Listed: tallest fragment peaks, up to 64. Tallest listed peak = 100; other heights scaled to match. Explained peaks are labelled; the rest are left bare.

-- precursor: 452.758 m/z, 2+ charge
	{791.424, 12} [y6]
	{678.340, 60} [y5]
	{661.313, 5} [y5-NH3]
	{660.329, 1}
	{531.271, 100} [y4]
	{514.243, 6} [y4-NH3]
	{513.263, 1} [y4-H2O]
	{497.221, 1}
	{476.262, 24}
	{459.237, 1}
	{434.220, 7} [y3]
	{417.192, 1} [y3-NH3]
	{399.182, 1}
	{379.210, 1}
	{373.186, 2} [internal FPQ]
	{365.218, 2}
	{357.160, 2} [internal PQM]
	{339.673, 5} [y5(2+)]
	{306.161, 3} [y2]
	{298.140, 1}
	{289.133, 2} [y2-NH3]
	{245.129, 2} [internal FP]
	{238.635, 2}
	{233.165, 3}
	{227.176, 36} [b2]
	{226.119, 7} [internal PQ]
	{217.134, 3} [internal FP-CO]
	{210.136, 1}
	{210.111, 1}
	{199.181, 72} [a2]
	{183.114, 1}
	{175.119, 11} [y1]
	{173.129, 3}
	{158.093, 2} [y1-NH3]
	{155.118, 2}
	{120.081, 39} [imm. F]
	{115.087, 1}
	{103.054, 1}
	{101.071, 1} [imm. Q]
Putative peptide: LLFPQMR
P(correct): 99%
Mods: none
Backbone bonds with an ion: 6 of 6
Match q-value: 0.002
Precursor neutral mass: 903.501 Da

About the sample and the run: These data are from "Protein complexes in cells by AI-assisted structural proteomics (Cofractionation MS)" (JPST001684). The biological source of the sample is Bacillus subtilis subsp. subtilis str. 168. Sample conditions: strain: 168. Peptides were produced with trypsin as the protease. Acquisition was done on Q Exactive.